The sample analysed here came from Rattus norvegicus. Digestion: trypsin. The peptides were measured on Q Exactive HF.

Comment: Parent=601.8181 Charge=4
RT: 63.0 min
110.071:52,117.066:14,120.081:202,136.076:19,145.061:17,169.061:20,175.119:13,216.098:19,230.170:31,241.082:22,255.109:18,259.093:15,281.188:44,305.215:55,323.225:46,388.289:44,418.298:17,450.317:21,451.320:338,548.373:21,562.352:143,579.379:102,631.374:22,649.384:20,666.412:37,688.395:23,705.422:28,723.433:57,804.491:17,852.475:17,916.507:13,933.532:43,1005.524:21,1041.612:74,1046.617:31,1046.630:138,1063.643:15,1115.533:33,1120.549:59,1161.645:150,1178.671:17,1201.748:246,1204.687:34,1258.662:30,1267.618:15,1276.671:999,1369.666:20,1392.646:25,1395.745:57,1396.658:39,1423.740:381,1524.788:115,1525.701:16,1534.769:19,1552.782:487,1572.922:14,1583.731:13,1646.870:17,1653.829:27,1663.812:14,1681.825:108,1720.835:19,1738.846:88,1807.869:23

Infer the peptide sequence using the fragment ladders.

The precursor sits at m/z 601.8181 with charge 4+, so the neutral mass is 2403.243 Da.

y ladder (C-terminus first), start = water + proton (19.018):
y1 451.320: +432.302 = K(+304.21)
y2 579.379: +128.059 = Q
y3 666.412: +87.033 = S
y4 723.433: +57.021 = G
y5 852.475: +129.042 = E
Going from the last y ion to the whole peptide (MH+): 1551.78 = an unresolved gap

The b series goes from the N-terminus, and its starting value is a proton (1.007):
b? 804.491: +803.484 = an unresolved gap
b? 933.532: +129.041 = E
b? 1046.617: +113.085 = L/I
b? 1161.645: +115.028 = D
b? 1276.671: +115.026 = D
b? 1423.740: +147.069 = F
b? 1552.782: +129.042 = E
b? 1681.825: +129.043 = E
b? 1738.846: +57.021 = G
From the last b ion up to MH+ less water: 647.39 = an unresolved gap

That gives [803.484]ELDDFEEGSQK[TMTpro]; these steps do not settle the rest. I and L are not distinguished.

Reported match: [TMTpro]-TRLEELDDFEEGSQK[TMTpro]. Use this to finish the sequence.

803.484: [TMTpro]-TRLE, 803.483 by calculation
Peptide mass: 2403.241 Da (calculated).

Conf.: very high
Assigned peaks:
117.066	internal GS-CO
120.081	immonium F
145.061	internal GS
216.098	internal SQ
241.082	internal EE-H2O
259.093	internal EE
305.215	tag ion
451.320	y1
562.352	y2-NH3
579.379	y2
649.384	y3-NH3
666.412	y3
705.422	y4-H2O
723.433	y4
804.491	b4
852.475	y5
916.507	b5-NH3
933.532	b5
1046.617	b6
1161.645	b7
1258.662	b8-H2O
1276.671	b8
1395.745	a9
1423.740	b9
1524.788	a10
1534.769	b10-H2O
1552.782	b10
1583.731	y11-NH3
1653.829	a11
1663.812	b11-H2O
1681.825	b11
1720.835	b12-H2O
1738.846	b12
1807.869	b13-H2O